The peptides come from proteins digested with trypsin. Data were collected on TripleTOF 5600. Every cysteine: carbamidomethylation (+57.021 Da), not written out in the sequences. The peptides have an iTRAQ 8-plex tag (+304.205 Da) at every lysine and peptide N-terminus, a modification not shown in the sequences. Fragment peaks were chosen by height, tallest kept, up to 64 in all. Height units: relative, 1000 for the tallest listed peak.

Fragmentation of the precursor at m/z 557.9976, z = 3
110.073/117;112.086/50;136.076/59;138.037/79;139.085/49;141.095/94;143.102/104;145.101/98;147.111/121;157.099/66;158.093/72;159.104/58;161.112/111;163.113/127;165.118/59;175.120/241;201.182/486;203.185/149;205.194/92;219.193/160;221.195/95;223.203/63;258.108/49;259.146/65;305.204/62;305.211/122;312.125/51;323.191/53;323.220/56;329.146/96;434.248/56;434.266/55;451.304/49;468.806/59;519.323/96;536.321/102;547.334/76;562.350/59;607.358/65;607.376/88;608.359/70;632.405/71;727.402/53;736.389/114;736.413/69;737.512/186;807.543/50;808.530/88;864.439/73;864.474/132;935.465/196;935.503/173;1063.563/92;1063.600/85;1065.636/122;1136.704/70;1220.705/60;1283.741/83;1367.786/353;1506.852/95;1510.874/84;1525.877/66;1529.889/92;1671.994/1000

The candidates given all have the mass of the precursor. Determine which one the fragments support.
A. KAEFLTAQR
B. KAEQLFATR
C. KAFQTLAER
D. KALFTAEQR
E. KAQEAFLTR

E: KAQEAFLTR.

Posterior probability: 99%
What each peak is: 175.12 = y1 | 536.32 = y4 | 607.36 = y5 | 736.39 = y6 | 864.47 = y7 | 935.50 = y8 | 737.51 = b1 | 468.81 = b3^2 | 1065.64 = b4 | 1136.70 = b5 | 1283.74 = b6 | 158.09 = y1-NH3 | 1671.99 = prec | 305.21 = tag ion